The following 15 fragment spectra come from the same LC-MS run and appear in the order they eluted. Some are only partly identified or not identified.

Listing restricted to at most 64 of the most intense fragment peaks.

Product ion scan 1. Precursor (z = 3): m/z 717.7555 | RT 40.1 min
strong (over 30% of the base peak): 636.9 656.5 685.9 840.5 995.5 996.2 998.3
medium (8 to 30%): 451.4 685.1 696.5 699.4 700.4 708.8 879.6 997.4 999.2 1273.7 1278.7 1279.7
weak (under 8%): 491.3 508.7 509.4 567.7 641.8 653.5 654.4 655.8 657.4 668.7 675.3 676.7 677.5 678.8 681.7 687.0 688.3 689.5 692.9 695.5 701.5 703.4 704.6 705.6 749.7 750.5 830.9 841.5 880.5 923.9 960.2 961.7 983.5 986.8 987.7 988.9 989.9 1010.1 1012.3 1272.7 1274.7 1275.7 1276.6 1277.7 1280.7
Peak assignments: 451.4 y1 | 653.5 y3 | 879.6 y5 | 656.5 y6(2+) | 491.3 b2 | 840.5 b5 | 1272.7 b6 | 636.9 b6(2+) | 841.5 b5 13C
ID: (tmtpro)-SVYADK(tmtpro)PETTK(tmtpro)
Estimated confidence: 99%
Other possibilities: none found
Mods: a TMTpro tag on the N-terminus, a TMTpro tag on K6 and a TMTpro tag on K11; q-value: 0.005; Protein's organism: Homo sapiens; Measured neutral mass: 2150.245 Da

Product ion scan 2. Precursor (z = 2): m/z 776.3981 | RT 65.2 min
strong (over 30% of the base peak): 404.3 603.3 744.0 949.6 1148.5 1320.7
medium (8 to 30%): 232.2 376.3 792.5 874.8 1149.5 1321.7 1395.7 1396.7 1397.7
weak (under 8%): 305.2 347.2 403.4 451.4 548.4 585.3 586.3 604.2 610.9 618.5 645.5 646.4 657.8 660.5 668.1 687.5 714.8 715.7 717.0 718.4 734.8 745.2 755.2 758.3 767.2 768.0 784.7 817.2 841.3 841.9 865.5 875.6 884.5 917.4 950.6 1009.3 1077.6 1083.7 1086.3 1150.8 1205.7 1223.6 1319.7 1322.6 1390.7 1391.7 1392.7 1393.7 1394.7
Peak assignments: 232.2 y2 | 347.2 y3 | 603.3 y5 | 718.4 y6 | 865.5 y7 | 1148.5 y9 | 404.3 b1 | 687.5 b3 | 949.6 b5 | 1077.6 b6 | 1205.7 b7 | 1320.7 b8 | 585.3 y5-18 | 586.3 y5-17 | 376.3 a1 | 604.2 y5 13C | 950.6 b5 13C | 1149.5 y9 13C | 1321.7 b8 13C
ID: (tmtpro)-VPWFDQQN(deam)GR
Estimated confidence: 99%
Other possibilities: none found
Mods: a TMTpro tag on the N-terminus and deamidation on N8; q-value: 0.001; Protein's organism: Homo sapiens; Measured neutral mass: 1550.782 Da

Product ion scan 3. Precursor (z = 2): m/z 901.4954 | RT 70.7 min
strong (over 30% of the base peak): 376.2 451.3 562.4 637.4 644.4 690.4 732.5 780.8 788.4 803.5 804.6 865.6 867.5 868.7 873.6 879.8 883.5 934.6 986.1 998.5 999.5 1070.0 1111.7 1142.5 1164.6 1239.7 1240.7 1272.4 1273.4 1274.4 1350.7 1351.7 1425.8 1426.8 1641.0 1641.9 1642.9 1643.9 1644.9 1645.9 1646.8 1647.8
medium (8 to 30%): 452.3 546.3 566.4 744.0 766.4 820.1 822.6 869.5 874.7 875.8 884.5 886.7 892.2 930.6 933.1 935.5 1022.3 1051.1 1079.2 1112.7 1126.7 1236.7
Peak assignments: 451.3 y1 | 566.4 y2 | 637.4 y3 | 766.4 y4 | 867.5 y5 | 998.5 y6 | 1111.7 y7 | 1239.7 y9 | 1425.8 y10 | 376.2 b1 | 562.4 b2 | 690.4 b4 | 803.5 b5 | 934.6 b6 | 1164.6 b8 | 1350.7 b10 | 892.2 parent-18(2+) | 452.3 y1 13C | 868.7 y5 13C | 999.5 y6 13C | 1112.7 y7 13C | 1240.7 y9 13C | 1351.7 b10 13C
ID: (tmtpro)-AWGAIMTEADK(tmtpro) with an M+1 precursor
Estimated confidence: 99%
Other possibilities: none found
Mods: a TMTpro tag on the N-terminus and a TMTpro tag on K11; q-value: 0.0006; Protein's organism: Homo sapiens; Measured neutral mass: 1800.976 Da (M+1 peak)

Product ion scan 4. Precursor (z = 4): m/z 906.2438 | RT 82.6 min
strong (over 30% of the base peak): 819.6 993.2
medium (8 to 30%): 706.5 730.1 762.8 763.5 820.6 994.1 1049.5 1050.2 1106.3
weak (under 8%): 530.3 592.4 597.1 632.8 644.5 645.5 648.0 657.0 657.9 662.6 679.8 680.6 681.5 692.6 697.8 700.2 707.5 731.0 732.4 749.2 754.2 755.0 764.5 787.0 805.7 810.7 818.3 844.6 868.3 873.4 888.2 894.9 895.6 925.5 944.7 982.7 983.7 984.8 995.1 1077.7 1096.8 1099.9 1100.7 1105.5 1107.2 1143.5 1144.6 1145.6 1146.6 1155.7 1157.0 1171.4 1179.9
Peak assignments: no ion series assigned
ID: no peptide assigned
Measured neutral mass: 3620.946 Da

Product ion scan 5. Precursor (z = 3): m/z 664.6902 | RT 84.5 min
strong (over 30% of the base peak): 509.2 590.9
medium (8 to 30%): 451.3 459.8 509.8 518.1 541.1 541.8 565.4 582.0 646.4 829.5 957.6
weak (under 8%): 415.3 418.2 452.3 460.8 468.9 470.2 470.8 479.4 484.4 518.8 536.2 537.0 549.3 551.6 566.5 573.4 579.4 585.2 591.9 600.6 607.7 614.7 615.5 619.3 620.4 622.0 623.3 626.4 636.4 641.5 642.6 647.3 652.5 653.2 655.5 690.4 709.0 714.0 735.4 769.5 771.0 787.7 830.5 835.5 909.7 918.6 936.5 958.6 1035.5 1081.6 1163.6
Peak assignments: 829.5 y7 | 415.3 y7(2+) | 957.6 y8 | 479.4 y8(2+) | 579.4 y10(2+) | 835.5 b4 | 936.5 b5 | 1035.5 b6 | 1163.6 b7 | 830.5 y7 13C | 958.6 y8 13C
ID: (tmtpro)-QWSETVQPIMEALR
Estimated confidence: 70%
Other possibilities: anything else, probability 30%
Measured neutral mass: 1991.049 Da

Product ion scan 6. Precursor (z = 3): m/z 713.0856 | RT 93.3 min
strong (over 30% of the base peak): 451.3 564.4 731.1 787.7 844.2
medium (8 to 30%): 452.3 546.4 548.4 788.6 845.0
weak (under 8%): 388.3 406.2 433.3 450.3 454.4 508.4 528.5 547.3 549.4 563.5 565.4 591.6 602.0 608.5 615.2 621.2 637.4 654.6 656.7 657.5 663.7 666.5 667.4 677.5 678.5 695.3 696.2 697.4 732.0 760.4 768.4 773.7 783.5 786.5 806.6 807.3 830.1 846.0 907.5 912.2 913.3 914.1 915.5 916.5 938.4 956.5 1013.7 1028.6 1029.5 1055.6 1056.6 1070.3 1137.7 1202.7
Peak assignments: 451.3 y1 | 564.4 y2 | 677.5 y3 | 806.6 y4 | 546.4 b2 | 956.5 b6 | 1055.6 b7 | 1202.7 b8 | 602.0 b8(2+) | 666.5 b9(2+) | 731.1 b10(2+) | 787.7 b11(2+) | 844.2 b12(2+) | 452.3 y1 13C | 565.4 y2 13C | 678.5 y3 13C | 1056.6 b7 13C
ID: (tmtpro)-QIPSPEVFEELIK(tmtpro)
Estimated confidence: 99%
Other possibilities: none found
Mods: a TMTpro tag on the N-terminus and a TMTpro tag on K13; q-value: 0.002; Protein's organism: Homo sapiens; Measured neutral mass: 2136.235 Da

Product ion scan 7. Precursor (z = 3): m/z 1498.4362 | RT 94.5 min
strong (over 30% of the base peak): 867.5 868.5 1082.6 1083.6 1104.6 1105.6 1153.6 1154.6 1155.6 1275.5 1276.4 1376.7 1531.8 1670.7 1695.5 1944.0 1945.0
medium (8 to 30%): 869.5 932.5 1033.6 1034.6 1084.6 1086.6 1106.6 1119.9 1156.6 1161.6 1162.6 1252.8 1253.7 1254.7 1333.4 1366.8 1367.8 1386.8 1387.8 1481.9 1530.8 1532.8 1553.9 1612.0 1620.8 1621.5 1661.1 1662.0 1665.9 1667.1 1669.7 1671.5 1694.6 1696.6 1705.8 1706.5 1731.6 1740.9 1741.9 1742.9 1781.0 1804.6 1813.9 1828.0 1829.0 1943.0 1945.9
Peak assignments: 867.5 y8 | 1082.6 y10 | 1153.6 y11 | 1252.8 y12 | 932.5 b5 | 1033.6 b6 | 1104.6 b7 | 1161.6 b8 | 1386.8 b10 | 1530.8 b12 | 1740.9 b14 | 1828.0 b15 | 1943.0 b16 | 1669.7 b29(2+) | 1366.8 y26-18(2+) | 1086.6 b7-18 | 1944.0 b35-18(2+) | 1034.6 b6 13C | 1154.6 y11 13C
ID: (tmtpro)-YTLSYTAGPQGSPLSDPDVQITGNNIMLVASQPALQGPER with an M+3 precursor
Estimated confidence: 55%
Other possibilities: (tmtpro)-YTLSYTAGPQGSPLSDPDVQITGNN(deam)IMLVASQPALQGPER with an M+2 precursor, probability 15%; (tmtpro)-YTLSYTAGPQGSPLSDPDVQITGN(deam)NIMLVASQPALQGPER with an M+2 precursor, probability 10%; anything else, probability 20%
A deamidated peptide is hard to tell from a heavier isotope of the unmodified one.
Measured neutral mass: 4492.287 Da (M+3 peak)

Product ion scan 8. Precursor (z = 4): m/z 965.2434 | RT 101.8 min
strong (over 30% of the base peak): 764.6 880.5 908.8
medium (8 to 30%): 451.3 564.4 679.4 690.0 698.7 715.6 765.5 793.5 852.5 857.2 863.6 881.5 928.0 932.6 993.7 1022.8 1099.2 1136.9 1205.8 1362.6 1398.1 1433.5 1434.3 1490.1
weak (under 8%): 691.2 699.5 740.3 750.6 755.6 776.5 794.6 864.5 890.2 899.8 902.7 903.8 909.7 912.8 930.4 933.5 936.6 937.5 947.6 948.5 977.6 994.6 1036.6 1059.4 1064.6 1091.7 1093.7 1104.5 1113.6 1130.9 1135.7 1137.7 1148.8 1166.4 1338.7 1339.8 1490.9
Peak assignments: 451.3 y1 | 564.4 y2 | 679.4 y3 | 793.5 y4 | 880.5 y5 | 993.7 y6 | 1064.6 y7 | 1135.7 y8 | 1166.4 y19(2+) | 698.7 b10(2+) | 764.6 b11(2+) | 977.6 b15(2+) | 1398.1 b23(2+) | 1433.5 b24(2+) | 1490.1 b25(2+) | 776.5 y4-17 | 715.6 b11-98(2+) | 1362.6 b22(2+) or y22-18(2+) | 794.6 y4 13C | 881.5 y5 13C | 994.6 y6 13C
ID: (tmtpro)-RSYSSSSGS(ph)LMPSLENLDLSQVAAISNDLK(tmtpro)
Estimated confidence: 30%
Other possibilities: (tmtpro)-RSY(ph)SSSSGSLMPSLENLDLSQVAAISNDLK(tmtpro), probability 15%; (tmtpro)-RSYSSSS(ph)GSLMPSLENLDLSQVAAISNDLK(tmtpro), probability 10%; (tmtpro)-RSYSSS(ph)SGSLMPSLENLDLSQVAAISNDLK(tmtpro), probability 10%; anything else, probability 35%
The peaks do not settle the modification site.
Measured neutral mass: 3856.944 Da

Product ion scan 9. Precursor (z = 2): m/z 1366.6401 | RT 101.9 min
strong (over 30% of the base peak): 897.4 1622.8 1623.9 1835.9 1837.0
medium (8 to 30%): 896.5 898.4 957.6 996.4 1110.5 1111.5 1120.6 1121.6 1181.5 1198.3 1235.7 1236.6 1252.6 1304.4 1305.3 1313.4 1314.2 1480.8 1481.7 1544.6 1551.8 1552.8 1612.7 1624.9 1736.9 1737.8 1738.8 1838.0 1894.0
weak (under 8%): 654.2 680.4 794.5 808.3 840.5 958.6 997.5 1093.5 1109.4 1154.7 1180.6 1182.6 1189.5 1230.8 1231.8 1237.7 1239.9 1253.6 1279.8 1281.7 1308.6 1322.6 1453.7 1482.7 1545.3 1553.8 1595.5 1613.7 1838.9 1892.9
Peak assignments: 654.2 y6 | 840.5 y7 | 897.4 y8 | 996.4 y9 | 1110.5 y10 | 1181.5 y11 | 1252.6 y12 | 1612.7 y15 | 680.4 b3 | 794.5 b4 | 957.6 b5 | 1120.6 b6 | 1235.7 b7 | 1480.8 b9 | 1551.8 b10 | 1622.8 b11 | 1736.9 b12 | 1835.9 b13 | 1892.9 b14 | 1093.5 y10-17 | 898.4 y8 13C | 958.6 b5 13C | 997.5 y9 13C | 1111.5 y10 13C | 1121.6 b6 13C | 1182.6 y11 13C | 1236.6 b7 13C | 1253.6 y12 13C | 1481.7 b9 13C | 1552.8 b10 13C | 1613.7 y15 13C | 1623.9 b11 13C
ID: (tmtpro)-VYINYYDMNAANVGWN(deam)NSTFA
Estimated confidence: 45%
Other possibilities: (tmtpro)-VYINYYDMNAANVGWNN(deam)STFA, probability 45%
The peaks do not settle the modification site.
Protein's organism: Homo sapiens; Measured neutral mass: 2731.266 Da

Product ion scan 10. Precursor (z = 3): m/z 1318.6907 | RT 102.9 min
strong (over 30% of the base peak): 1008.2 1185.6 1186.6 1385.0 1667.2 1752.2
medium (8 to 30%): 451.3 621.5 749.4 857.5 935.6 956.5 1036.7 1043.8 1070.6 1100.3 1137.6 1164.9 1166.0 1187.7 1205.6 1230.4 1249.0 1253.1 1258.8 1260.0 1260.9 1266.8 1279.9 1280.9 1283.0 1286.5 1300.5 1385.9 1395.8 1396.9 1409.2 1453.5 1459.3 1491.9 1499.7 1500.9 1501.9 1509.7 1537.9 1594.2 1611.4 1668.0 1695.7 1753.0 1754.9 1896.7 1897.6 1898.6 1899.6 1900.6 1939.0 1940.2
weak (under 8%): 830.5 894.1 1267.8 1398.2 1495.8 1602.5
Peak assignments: 451.3 y1 | 621.5 y3 | 749.4 y4 | 935.6 y5 | 1036.7 y6 | 1137.6 y7 | 1266.8 y8 | 1395.8 y9 | 1754.9 y12 | 1939.0 y14 | 1300.5 y17(2+) | 1385.0 y19(2+) | 1499.7 y21(2+) | 857.5 b4 | 956.5 b5 | 1070.6 b6 | 1185.6 b7 | 1008.2 b12(2+) | 1043.8 b13(2+) | 1100.3 b14(2+) | 1164.9 b15(2+) | 1230.4 b16(2+) | 1279.9 b17(2+) | 1409.2 b19(2+) | 1459.3 b20(2+) | 1509.7 b21(2+) | 1667.2 b23(2+) | 1695.7 b24(2+) | 1752.2 b25(2+) | 1500.9 b21-18(2+) | 1186.6 b7 13C | 1267.8 y8 13C | 1396.9 y9 13C
ID: (tmtpro)-FFEEVNDPAK(tmtpro)NDALEMVEETTWQGLK(tmtpro) with an M+1 precursor
Estimated confidence: 99%
Other possibilities: none found
Mods: a TMTpro tag on the N-terminus, a TMTpro tag on K10 and a TMTpro tag on K26; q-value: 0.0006; Protein's organism: Homo sapiens; Measured neutral mass: 3953.050 Da (M+1 peak)

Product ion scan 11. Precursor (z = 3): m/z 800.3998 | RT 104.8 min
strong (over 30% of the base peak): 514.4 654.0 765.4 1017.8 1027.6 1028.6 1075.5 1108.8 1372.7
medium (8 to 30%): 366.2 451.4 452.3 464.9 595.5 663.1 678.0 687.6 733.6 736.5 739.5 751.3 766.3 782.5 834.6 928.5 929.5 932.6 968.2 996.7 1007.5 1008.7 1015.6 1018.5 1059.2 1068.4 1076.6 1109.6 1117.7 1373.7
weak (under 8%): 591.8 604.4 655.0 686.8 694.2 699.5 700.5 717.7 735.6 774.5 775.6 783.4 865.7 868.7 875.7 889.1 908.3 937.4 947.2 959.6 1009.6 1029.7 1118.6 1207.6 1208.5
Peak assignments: 366.2 y3 | 699.5 y6 | 1075.5 y9 | 1372.7 y12 | 765.4 b4 | 464.9 b5(2+) | 1027.6 b6 | 514.4 b6(2+) | 663.1 b9(2+) | 736.5 b10(2+) | 932.6 b13(2+) | 968.2 b14(2+) | 1017.8 b15(2+) | 1068.4 b16(2+) | 1117.7 b17(2+) | 654.0 b9-18(2+) | 1059.2 b16-18(2+) | 1108.8 b17-18(2+) | 928.5 y8 or b5 | 766.3 b4 13C | 1028.6 b6 13C | 1076.6 y9 13C | 1373.7 y12 13C
ID: (tmtpro)-FPSEYVPTVFDNYAVTVM(ox)
Estimated confidence: 90%
Other possibilities: none found
Mods: a TMTpro tag on the N-terminus and oxidation on M18; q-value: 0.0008; Protein's organism: Homo sapiens; Measured neutral mass: 2398.178 Da

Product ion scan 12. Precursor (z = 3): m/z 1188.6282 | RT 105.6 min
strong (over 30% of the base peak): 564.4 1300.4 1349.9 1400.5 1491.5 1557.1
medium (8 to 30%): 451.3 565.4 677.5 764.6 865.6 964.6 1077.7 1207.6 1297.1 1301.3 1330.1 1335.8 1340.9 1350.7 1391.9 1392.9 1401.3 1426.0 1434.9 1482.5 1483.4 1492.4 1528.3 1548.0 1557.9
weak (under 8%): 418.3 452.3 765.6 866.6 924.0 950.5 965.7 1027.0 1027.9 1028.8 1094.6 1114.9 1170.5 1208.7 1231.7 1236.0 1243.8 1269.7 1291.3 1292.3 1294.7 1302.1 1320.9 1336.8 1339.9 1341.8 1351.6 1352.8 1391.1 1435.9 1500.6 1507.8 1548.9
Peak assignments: 451.3 y1 | 564.4 y2 | 677.5 y3 | 764.6 y4 | 865.6 y5 | 964.6 y6 | 1077.7 y7 | 1320.9 y9 | 1391.9 y10 | 418.3 b1 | 950.5 b7 | 1094.6 b9 | 1207.6 b10 | 1335.8 b11 | 1507.8 b13 | 1243.8 b22(2+) | 1300.4 b23(2+) | 1349.9 b24(2+) | 1400.5 b25(2+) | 1557.1 b28(2+) | 1269.7 y21-18(2+) | 1291.3 b23-18(2+) | 1340.9 b24-18(2+) | 1391.1 b25-18(2+) | 1434.9 b26-18(2+) | 1491.5 b27-18(2+) | 1548.0 b28-18(2+) | 452.3 y1 13C | 565.4 y2 13C | 765.6 y4 13C | 866.6 y5 13C | 965.7 y6 13C | 1208.7 b10 13C | 1336.8 b11 13C | 1392.9 y10 13C
ID: (tmtpro)-LGTSDATGSLQGDSM(ox)TETVAENIVTSILK(tmtpro) with an M+1 precursor
Estimated confidence: 98%
Other possibilities: none found
Mods: a TMTpro tag on the N-terminus, oxidation on M15 and a TMTpro tag on K29; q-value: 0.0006; Protein's organism: Homo sapiens; Measured neutral mass: 3562.863 Da (M+1 peak)

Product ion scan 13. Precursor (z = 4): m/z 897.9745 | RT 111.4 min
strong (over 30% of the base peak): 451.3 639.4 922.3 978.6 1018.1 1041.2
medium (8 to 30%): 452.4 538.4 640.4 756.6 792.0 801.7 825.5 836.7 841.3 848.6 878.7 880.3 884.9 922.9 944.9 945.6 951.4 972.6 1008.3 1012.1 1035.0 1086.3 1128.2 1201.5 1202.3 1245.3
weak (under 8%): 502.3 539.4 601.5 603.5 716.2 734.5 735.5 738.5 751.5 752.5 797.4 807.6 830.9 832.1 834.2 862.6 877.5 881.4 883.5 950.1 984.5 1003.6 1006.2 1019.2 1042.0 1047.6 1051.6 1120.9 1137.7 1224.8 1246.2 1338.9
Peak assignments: 451.3 y1 | 538.4 y2 | 639.4 y3 | 738.5 y4 | 825.5 y5 | 734.5 b5 | 951.4 b16(2+) | 1008.3 b17(2+) | 1128.2 b19-18(2+) | 1245.3 b21-18(2+) | 1201.5 b10 or b20-18(2+) | 452.4 y1 13C | 539.4 y2 13C | 640.4 y3 13C
ID: (tmtpro)-SSSPAPADIAQTVQEDLR(cit)TFSWASVTSK(tmtpro)
Estimated confidence: 35%
Other possibilities: anything else, probability 65%
Measured neutral mass: 3587.869 Da

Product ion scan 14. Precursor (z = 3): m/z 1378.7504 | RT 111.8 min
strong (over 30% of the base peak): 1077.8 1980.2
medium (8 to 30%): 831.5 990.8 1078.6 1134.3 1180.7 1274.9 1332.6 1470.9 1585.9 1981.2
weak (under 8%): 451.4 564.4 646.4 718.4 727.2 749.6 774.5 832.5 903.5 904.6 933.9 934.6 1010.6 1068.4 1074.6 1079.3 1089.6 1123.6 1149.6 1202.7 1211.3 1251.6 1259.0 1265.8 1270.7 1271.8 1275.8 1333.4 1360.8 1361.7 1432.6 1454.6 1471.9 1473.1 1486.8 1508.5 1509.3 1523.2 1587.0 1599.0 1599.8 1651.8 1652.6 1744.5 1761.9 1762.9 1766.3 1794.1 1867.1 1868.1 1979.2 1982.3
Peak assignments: 646.4 y5 | 774.5 y6 | 903.5 y7 | 1089.6 y9 | 1202.7 y10 | 1077.8 y20(2+) | 1134.3 y21(2+) | 1274.9 y24(2+) | 1332.6 y25(2+) | 1651.8 y32(2+) | 718.4 b4 | 831.5 b5 | 1270.7 b10 | 1470.9 b12 | 1585.9 b13 | 1867.1 b16 | 990.8 b17(2+) | 1744.5 b32(2+) | 1265.8 y24-18(2+) | 1980.2 b17 or b36(2+) | 832.5 b5 13C | 904.6 y7 13C | 1271.8 b10 13C | 1471.9 b12 13C | 1587.0 b13 13C | 1868.1 b16 13C
ID: (tmtpro)-SLVNIPADGVTVDPALLPPAC(cam)LGALGDLSVEQPVQFR with an M+1 precursor
Estimated confidence: 90%
Other possibilities: none found
Mods: a TMTpro tag on the N-terminus and carbamidomethylation on C21; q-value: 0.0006; Protein's organism: Homo sapiens; Measured neutral mass: 4133.229 Da (M+1 peak)

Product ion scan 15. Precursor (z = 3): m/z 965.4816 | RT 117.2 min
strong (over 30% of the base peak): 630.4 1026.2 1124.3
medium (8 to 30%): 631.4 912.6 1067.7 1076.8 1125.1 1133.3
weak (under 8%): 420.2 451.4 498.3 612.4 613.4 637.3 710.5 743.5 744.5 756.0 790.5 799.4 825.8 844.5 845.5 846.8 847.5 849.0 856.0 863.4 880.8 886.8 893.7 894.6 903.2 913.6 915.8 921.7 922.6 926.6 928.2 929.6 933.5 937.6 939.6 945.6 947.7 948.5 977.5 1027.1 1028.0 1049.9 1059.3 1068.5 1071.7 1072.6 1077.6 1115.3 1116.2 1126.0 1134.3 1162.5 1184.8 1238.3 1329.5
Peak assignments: 630.4 y6 | 743.5 y7 | 844.5 y8 | 1071.7 y10 | 637.3 b3 | 863.4 b5 | 977.5 b6 | 912.6 b13(2+) | 1026.2 b15(2+) | 1076.8 b16(2+) | 1133.3 b17(2+) | 1238.3 b19(2+) | 790.5 b11-18(2+) | 1067.7 b16-18(2+) | 1124.3 b17-18(2+) | 631.4 y6 13C | 744.5 y7 13C | 845.5 y8 13C
ID: (tmtpro)-C(cam)GDPENPEC(cam)FSLLNITIPISLSN
Estimated confidence: 90%
Other possibilities: none found
Mods: a TMTpro tag on the N-terminus, carbamidomethylation on C1 and carbamidomethylation on C9; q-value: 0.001; Protein's organism: Homo sapiens; Measured neutral mass: 2893.423 Da

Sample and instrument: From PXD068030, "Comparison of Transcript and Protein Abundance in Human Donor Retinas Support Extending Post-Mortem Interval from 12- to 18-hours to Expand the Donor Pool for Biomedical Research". Sample: Homo sapiens. Sample details: material: retina (macular punch inferior to fovea); mixed in multiplex: post-mortem interval 12 h and 18 h, 7 donors; fraction: high pH fraction 29% acetonitrile. Protein digestion was performed with trypsin. Setup: Orbitrap Eclipse, CID. Fragments were measured at unit resolution, so match them within 0.5 m/z.